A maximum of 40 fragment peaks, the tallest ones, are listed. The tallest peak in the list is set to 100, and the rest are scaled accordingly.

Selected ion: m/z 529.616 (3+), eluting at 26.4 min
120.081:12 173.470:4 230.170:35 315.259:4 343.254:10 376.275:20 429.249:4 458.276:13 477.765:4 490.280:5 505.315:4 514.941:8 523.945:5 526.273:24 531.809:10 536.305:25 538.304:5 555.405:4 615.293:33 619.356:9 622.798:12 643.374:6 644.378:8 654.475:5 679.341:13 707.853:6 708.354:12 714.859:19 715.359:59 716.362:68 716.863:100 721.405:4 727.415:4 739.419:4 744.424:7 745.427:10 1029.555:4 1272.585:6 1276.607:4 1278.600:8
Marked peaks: 376.275 y1 | 536.305 y2 | 622.798 y8 2+ | 343.254 b1 | 643.374 b3 | 744.424 b4 | 315.259 a1 | 523.945 precursor-NH3 3+ | 230.170 whole tag
Potential peptides:
1. [+229.1629]-LWNTLGDC[+57.0215]K[+229.1629], carrying a sodium ion in place of a proton (+21.982 Da) at an undetermined site: 40%

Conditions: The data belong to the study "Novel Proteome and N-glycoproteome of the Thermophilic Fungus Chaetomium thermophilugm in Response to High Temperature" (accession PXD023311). Taxonomy: Thermochaetoides thermophila. The sample: strain: CGMCC 3.17990; material: mycelium; medium: CCM medium; time: 3 days growth; temperature: 30, 50 and 55 °C mixed in one TMT set; fraction: 15. Digested with trypsin. The measurements used Q Exactive Plus as the mass spectrometer and HCD for fragmentation.